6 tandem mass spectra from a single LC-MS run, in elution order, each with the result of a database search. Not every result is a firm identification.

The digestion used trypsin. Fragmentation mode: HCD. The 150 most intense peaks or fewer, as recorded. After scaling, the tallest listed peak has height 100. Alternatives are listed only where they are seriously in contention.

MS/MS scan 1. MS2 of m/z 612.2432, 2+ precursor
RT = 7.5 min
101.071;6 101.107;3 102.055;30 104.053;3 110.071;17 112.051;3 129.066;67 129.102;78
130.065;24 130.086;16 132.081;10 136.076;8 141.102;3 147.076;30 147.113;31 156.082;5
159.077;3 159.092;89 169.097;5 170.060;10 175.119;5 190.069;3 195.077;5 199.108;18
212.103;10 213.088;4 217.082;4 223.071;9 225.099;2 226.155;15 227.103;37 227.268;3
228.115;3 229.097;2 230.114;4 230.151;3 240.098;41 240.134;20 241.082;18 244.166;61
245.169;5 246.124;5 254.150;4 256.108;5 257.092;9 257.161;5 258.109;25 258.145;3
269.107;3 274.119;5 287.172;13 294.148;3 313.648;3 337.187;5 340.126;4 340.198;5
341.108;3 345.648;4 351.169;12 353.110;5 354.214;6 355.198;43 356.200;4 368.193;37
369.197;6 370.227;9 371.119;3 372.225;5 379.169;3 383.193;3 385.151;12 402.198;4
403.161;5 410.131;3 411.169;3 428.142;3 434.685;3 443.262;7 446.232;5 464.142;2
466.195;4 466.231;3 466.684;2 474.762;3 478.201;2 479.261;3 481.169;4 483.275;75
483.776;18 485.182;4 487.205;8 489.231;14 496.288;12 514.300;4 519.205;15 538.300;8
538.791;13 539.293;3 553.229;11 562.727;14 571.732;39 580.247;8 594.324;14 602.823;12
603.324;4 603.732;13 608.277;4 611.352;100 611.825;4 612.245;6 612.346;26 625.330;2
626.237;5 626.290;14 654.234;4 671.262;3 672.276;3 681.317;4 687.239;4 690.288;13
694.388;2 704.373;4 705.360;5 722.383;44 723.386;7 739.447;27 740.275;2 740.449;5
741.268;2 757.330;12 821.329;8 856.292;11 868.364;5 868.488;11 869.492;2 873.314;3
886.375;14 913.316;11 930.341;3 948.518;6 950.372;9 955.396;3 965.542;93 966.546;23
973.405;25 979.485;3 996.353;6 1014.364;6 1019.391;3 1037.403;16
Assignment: WSEMHSDGM(ox)K (0.98)
Modifications: oxidation on M9
Precursor error: -2.3 ppm
Bond coverage: 9 of 9
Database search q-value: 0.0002
Peptide ends: one end was not made by the enzyme
Interpreted peaks:
- 101.107: imm(K)
- 102.055: imm(E)
- 104.053: imm(M)
- 110.071: imm(H)
- 129.102: y1-H2O
- 130.086: y1-NH3
- 147.113: y1
- 159.092: imm(W)
- 230.151: y2-CH4SO
- 246.124: a2
- 256.108: b2-H2O
- 274.119: b2
- 287.172: y3-CH4SO
- 294.148: y2
- 313.648: y6-CH4SO++
- 345.648: y6++
- 351.169: y3
- 379.169: y7-CH4SO++
- 385.151: b3-H2O
- 402.198: y4-CH4SO
- 403.161: b3
- 411.169: y7++
- 466.195: y4
- 466.684: y8-H2O++
- 487.205: y9-CH4SO++
- 489.231: y5-CH4SO
- 519.205: y9++
- 553.229: y5
- 580.247: parent-CH4SO++
- 603.732: parent-NH3++
- 612.245: parent++
- 626.290: y6-CH4SO
- 671.262: b5
- 672.276: y6-H2O
- 690.288: y6
- 740.275: b6-H2O
- 757.330: y7-CH4SO
- 821.329: y7
- 873.314: b7
- 886.375: y8-CH4SO
- 930.341: b8
- 950.372: y8
- 973.405: y9-CH4SO
- 1019.391: y9-H2O
- 1037.403: y9

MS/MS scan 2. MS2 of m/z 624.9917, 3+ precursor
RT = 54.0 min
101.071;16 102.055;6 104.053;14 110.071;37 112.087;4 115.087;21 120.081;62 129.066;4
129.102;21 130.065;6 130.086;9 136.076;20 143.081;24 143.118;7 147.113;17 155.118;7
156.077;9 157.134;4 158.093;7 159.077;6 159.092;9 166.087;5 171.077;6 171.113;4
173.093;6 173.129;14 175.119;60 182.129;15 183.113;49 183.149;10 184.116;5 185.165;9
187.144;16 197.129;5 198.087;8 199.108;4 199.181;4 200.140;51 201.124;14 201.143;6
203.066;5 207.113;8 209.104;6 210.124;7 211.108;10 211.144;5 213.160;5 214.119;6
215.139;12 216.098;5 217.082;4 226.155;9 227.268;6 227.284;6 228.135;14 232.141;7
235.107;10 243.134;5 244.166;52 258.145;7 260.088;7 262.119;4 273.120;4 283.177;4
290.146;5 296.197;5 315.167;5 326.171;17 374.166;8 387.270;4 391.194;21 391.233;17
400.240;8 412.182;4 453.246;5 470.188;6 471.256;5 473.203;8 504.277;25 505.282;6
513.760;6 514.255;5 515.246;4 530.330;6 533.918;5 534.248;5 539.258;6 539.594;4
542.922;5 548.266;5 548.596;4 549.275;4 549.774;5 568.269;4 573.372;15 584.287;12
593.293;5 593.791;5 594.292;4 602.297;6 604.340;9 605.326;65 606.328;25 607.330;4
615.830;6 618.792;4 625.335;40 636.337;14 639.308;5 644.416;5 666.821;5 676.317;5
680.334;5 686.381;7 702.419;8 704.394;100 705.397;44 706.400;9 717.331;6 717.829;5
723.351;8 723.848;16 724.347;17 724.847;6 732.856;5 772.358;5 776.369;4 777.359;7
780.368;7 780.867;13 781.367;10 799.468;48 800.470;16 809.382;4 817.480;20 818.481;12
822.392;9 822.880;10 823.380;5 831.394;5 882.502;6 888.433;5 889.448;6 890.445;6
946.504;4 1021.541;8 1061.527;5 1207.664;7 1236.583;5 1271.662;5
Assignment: AAATGVMPLDM(ox)PESVLVR (0.99)
Modifications: oxidation on M11
Precursor error: +2.5 ppm
Bond coverage: 12 of 17
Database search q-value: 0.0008
Peptide ends: one end was not made by the enzyme
Interpreted peaks:
- 102.055: imm(E)
- 104.053: imm(M)
- 112.087: imm(R-NH3)
- 115.087: a2
- 143.081: b2
- 158.093: y1-NH3
- 175.119: y1
- 214.119: b3
- 315.167: b4
- 387.270: y3
- 391.233: y7-H2O++
- 400.240: y7++
- 453.246: b6-H2O
- 471.256: b6
- 573.372: y5
- 584.287: b7-H2O
- 602.297: b7
- 604.340: y11-CH4SO++
- 636.337: y11++
- 702.419: y6
- 799.468: y7
- 800.470: y7 isotope
- 882.502: y8-CH4SO
- 946.504: y8
- 1061.527: y9
- 1207.664: y11-CH4SO
- 1271.662: y11

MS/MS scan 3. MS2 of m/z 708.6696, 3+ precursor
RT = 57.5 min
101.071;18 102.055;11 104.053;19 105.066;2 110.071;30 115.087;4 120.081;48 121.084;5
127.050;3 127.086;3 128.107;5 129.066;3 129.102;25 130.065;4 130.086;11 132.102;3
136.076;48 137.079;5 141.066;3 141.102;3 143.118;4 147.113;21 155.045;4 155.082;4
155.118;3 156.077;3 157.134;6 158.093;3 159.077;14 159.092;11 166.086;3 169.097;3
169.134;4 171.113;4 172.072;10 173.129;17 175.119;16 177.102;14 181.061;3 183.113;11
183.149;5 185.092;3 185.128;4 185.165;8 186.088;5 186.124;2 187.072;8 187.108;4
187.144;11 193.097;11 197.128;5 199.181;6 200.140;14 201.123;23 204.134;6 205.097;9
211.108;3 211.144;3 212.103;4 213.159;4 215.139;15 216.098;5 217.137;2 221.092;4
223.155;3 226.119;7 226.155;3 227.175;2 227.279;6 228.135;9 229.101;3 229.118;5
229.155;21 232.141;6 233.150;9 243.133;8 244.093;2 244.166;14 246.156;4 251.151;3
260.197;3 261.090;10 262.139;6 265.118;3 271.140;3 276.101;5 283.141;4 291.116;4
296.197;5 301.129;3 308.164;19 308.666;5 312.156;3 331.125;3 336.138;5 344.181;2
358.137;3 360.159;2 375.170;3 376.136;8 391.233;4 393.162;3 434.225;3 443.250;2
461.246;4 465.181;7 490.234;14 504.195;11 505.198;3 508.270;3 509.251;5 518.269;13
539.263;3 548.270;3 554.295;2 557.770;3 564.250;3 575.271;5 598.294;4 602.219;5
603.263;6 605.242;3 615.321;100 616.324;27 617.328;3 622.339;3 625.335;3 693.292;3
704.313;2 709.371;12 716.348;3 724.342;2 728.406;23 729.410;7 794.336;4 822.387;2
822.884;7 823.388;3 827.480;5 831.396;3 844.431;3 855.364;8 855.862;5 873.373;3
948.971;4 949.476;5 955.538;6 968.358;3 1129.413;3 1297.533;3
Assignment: GFMEVETPMM(ox)QVIPGGASAR (0.50) or GFMEVETPM(ox)MQVIPGGASAR (0.45)
Positional isomers that this scan does not fully resolve.
Interpreted peaks for the leading candidate:
- 101.071: imm(Q)
- 102.055: imm(E)
- 104.053: imm(M)
- 120.081: imm(F)
- 121.084: imm(F) isotope
- 158.093: y1-NH3
- 175.119: y1
- 177.102: a2
- 186.088: internal-GGA
- 205.097: b2
- 212.103: internal-PGG
- 216.098: internal-GAS
- 246.156: y2
- 283.141: internal-PGGA
- 308.164: y7++
- 308.666: y7++ isotope
- 336.138: b3
- 360.159: internal-MEV
- 375.170: internal-M(ox)QV
- 376.136: internal-PMM(ox)
- 461.246: y5
- 465.181: b4
- 504.195: internal-PMM(ox)Q
- 505.198: internal-PMM(ox)Q isotope
- 518.269: y6
- 564.250: b5
- 598.294: y7-NH3
- 603.263: internal-PMM(ox)QV
- 615.321: y7
- 616.324: y7 isotope
- 617.328: y7 2nd isotope
- 693.292: b6
- 716.348: internal-PMM(ox)QVI
- 728.406: y8
- 729.410: y8 isotope
- 794.336: b7
- 827.480: y9
- 955.538: y10
- 1297.533: b11

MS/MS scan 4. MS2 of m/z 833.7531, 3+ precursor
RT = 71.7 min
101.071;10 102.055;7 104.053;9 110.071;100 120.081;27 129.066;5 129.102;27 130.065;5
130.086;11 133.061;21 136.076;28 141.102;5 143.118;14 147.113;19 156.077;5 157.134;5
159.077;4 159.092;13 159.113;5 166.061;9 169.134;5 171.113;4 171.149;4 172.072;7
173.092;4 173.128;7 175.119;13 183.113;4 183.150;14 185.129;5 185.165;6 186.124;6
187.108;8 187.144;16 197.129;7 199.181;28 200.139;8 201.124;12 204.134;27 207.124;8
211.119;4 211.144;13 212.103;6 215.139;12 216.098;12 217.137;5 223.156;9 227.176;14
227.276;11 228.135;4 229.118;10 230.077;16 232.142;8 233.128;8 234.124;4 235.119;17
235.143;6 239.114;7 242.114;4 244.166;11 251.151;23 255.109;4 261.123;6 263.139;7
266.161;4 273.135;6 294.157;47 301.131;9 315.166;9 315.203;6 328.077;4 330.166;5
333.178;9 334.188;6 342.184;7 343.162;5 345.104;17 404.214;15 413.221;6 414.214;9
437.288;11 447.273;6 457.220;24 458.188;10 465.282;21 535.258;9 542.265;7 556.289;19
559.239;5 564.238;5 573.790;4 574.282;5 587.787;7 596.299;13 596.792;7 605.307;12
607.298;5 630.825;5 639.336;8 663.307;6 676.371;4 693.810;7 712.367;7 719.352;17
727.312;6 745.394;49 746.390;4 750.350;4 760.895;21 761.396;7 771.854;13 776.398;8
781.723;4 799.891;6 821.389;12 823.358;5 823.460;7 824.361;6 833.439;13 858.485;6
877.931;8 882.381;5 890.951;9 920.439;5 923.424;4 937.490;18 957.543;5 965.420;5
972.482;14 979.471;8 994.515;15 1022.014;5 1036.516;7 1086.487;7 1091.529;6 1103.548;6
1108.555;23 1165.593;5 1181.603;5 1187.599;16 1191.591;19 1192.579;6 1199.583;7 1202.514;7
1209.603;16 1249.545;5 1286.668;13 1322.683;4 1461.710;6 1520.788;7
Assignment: (carb)-LHYVYPYPHVDDVIPLMAEGK (0.85)
Modifications: carbamylation on the N-terminus
Precursor error: +2.8 ppm
Bond coverage: 17 of 20
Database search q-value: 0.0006
Interpreted peaks:
- 102.055: imm(E)
- 104.053: imm(M)
- 110.071: imm(H)
- 129.102: a1
- 130.086: y1-NH3
- 136.076: imm(Y)
- 147.113: y1
- 183.150: internal-IP-CO
- 186.124: y2-H2O
- 187.108: y2-NH3
- 204.134: y2
- 207.124: internal-PH-CO
- 211.144: internal-IP
- 233.128: internal-YP-CO
- 235.119: internal-PH
- 235.143: internal-YV-CO
- 261.123: internal-YP
- 263.139: internal-YV
- 266.161: a2
- 273.135: internal-HY-CO
- 294.157: b2
- 301.131: internal-HY
- 315.166: y3-H2O
- 333.178: y3
- 334.188: internal-PHV
- 342.184: internal-PLM
- 404.214: y4
- 413.221: internal-PLMA
- 457.220: b3
- 535.258: y5
- 542.265: internal-PLMAE
- 556.289: b4
- 564.238: internal-PHVDD
- 607.298: b9++
- 663.307: internal-PHVDDV
- 712.367: y13++
- 719.352: b5
- 745.394: y7
- 746.390: y7 isotope
- 760.895: y14++
- 761.396: y14++ isotope
- 771.854: b12++
- 781.723: y20+++
- 821.389: b13++
- 877.931: b14++
- 890.951: y16++
- 957.543: y9
- 972.482: y17++
- 979.471: b7
- 1022.014: y18++
- 1103.548: y19++
- 1187.599: y11
- 1286.668: y12
- 1520.788: y14

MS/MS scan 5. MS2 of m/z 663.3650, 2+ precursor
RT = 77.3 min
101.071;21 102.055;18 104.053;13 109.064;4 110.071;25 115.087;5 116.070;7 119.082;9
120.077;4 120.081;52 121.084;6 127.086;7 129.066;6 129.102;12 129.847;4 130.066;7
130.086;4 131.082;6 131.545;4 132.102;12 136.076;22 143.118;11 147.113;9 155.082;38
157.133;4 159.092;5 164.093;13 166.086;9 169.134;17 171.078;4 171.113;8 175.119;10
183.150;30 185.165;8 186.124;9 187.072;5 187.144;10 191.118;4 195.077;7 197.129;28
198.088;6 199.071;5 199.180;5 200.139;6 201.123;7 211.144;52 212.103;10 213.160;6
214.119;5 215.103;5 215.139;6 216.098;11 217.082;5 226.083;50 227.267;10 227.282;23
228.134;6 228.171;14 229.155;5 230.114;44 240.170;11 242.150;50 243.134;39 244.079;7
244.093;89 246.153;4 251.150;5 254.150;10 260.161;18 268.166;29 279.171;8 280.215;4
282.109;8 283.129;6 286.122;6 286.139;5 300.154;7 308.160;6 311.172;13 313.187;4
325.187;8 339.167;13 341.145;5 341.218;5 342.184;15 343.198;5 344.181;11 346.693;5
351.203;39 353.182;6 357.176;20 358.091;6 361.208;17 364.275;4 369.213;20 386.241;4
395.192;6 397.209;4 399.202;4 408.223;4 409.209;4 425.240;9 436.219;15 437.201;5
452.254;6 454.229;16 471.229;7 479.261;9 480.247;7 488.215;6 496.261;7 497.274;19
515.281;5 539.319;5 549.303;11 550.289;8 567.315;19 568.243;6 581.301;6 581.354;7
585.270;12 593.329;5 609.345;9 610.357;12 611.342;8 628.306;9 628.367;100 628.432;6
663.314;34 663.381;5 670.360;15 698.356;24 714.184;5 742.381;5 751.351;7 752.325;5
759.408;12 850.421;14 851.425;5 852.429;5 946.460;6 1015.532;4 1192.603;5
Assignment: ENLPLMPGLTQL (0.99)
Modifications: none
Precursor error: +7.1 ppm
Bond coverage: 8 of 11
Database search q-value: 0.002
Peptide ends: one end was not made by the enzyme
Interpreted peaks:
- 101.071: imm(Q)
- 102.055: a1
- 104.053: imm(M)
- 132.102: y1
- 216.098: a2
- 226.083: b2-H2O
- 242.150: y2-H2O
- 243.134: y2-NH3
- 244.093: b2
- 260.161: y2
- 268.166: internal-PGL
- 286.122: internal-MPG
- 325.187: internal-NLP
- 339.167: b3-H2O
- 342.184: internal-PLM
- 343.198: y3-H2O
- 344.181: y3-NH3
- 357.176: b3
- 361.208: y3
- 369.213: internal-PGLT
- 436.219: b4-H2O
- 437.201: b4-NH3
- 454.229: b4
- 496.261: internal-PLMPG
- 497.274: internal-PGLTQ
- 539.319: a5
- 549.303: b5-H2O
- 550.289: b5-NH3
- 567.315: b5
- 609.345: internal-PLMPGL
- 610.357: y6-H2O
- 611.342: y6-NH3
- 628.367: y6
- 670.360: a6
- 698.356: b6
- 742.381: y7-NH3
- 759.408: y7

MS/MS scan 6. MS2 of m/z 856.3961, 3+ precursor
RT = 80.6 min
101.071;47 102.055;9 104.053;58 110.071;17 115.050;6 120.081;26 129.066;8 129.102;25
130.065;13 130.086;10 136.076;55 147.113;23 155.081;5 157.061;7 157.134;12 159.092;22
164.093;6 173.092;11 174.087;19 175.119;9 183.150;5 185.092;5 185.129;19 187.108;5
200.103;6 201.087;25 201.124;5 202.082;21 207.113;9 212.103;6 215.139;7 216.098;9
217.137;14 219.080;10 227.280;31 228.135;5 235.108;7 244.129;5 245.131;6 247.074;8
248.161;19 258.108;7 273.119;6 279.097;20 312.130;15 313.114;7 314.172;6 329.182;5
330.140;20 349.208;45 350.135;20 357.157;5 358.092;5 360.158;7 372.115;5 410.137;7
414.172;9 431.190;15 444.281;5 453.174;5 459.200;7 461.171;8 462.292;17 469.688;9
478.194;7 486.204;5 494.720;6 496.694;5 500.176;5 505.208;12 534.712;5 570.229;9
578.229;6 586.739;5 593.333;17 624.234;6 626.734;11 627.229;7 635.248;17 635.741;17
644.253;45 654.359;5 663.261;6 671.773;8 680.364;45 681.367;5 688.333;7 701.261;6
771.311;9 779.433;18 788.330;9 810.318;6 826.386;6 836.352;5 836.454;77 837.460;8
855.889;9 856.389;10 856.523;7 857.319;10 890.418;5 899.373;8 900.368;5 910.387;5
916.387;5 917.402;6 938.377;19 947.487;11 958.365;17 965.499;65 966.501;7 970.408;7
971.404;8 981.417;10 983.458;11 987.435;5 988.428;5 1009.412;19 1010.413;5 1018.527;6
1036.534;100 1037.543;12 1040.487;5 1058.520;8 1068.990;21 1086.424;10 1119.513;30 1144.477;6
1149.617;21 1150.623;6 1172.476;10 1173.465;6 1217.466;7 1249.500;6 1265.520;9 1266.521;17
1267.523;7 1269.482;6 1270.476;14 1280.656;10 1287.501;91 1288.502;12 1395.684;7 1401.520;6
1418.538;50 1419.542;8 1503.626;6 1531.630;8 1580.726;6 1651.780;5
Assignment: no peptide assigned